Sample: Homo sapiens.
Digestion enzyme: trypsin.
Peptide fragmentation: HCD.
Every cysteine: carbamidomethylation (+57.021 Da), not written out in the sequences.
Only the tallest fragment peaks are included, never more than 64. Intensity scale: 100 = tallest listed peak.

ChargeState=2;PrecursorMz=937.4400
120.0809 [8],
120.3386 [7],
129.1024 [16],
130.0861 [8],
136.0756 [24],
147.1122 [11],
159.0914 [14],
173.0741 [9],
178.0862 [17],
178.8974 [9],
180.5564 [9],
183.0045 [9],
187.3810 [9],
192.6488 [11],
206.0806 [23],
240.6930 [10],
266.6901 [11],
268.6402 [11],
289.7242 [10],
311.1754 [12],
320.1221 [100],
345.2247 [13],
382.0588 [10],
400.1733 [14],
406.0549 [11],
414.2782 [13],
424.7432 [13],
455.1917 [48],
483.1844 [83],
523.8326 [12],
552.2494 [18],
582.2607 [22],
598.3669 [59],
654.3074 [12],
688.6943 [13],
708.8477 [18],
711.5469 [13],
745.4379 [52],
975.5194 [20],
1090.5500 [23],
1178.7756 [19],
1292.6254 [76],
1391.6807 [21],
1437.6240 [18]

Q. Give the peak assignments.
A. y3 345.2247, y6 598.3669, y7 745.4379, y9 975.5194, y10 1090.5500, y12 1292.6254, y13 1391.6807, b1 206.0806, b2 320.1221, b3 483.1844, b4 582.2607, a1 178.0862, a3 455.1917, imm. F 120.0809, imm. Y 136.0756

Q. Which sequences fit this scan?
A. {"(ac)-YNYVAMDTEFPGVVAR": "99%"}

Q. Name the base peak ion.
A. The signal at m/z 320.1221 is annotated b2: the first 2 residues (YN), charge 1+.

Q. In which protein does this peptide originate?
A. CCR4-NOT transcription complex subunit 7 (CNOT7, Q9UIV1), residues 34 to 49.